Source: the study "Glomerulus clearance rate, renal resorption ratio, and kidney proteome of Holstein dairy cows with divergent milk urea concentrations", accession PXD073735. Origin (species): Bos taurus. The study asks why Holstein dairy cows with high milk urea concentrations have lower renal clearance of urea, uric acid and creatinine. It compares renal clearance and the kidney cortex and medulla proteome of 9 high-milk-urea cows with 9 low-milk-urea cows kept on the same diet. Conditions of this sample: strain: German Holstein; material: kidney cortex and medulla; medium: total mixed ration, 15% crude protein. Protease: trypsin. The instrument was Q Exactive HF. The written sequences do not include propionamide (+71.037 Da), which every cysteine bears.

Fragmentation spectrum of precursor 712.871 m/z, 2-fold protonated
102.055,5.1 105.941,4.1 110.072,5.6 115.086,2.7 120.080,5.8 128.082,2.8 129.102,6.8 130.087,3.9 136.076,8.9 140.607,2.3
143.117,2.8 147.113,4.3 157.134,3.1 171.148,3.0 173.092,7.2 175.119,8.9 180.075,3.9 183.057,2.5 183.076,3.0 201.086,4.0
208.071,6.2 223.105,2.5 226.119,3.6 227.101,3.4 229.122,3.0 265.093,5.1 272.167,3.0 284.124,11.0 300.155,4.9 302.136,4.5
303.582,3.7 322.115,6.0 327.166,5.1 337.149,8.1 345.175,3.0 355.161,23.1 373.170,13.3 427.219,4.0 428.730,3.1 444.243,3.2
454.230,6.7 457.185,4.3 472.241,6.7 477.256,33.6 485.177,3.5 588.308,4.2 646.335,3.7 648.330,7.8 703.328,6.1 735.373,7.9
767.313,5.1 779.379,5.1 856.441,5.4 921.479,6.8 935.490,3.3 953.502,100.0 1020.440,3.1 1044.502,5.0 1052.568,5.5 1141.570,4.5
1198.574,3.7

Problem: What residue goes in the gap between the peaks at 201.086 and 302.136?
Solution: The gap equals 101.050 and corresponds to threonine (T), which has a residue mass of 101.048.

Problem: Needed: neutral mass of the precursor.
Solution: The value is 1423.727 Da, the product of (m/z − 1.00728) and 2.

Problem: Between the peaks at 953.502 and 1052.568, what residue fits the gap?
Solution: The gap is 99.066, which matches valine (V), residue mass 99.068.

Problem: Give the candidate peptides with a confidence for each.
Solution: EATAVPPQDLLDR
Estimated confidence: confident

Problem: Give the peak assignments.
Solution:
mz,ion
175.119,y1
856.441,y7
428.730,y7(2+)
953.502,y8
477.256,y8(2+)
1052.568,y9
201.086,b2
302.136,b3
373.170,b4
472.241,b5
935.490,y8-H2O
183.076,b2-H2O
284.124,b3-H2O
355.161,b4-H2O
454.230,b5-H2O
648.330,b7-H2O
102.055,a1
173.092,a2
345.175,a4
444.243,a5
226.119,int PQ

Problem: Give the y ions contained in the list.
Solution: y1, y7, y8 and y9.